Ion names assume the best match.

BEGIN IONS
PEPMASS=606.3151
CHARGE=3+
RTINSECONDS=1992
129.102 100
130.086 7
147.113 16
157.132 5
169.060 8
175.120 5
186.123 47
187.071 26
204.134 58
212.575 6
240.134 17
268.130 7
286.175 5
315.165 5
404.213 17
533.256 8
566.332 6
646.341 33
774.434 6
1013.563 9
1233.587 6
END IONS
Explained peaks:
  147.113 y1 +K
  204.134 y2 +G
  404.213 y4 +AE
  533.256 y5 +E
  646.341 y6 +L
  774.434 y7 +K
  1233.587 y11
  187.071 b2 +EG
  129.102 y1-18
  130.086 y1-17
  186.123 y2-18
  315.165 y3-18
  169.060 b2-18
  268.130 b3-18
  566.332 b6-18
Candidate: EGVGKLTDNEKLEAEGK (99%)
Mods: none | Mass error: +1.1 ppm | Matched intensity: 88% | Bond coverage: 8 of 16 | From protein: CsbD family protein (NMQ05_15320, A0ACD4B4J5) | Position in protein: 20-36 | Neutral mass: 1815.923 Da | Order not fixed by the main ion series: E1-G2, V3-L6, T7-E10, A14-E15

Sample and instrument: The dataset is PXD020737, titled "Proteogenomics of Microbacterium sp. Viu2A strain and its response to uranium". Sampled organism(s): Microbacterium sp. Conditions of this sample: strain: Viu2A. For digestion, trypsin was used. Source instrument: Q Exactive HF.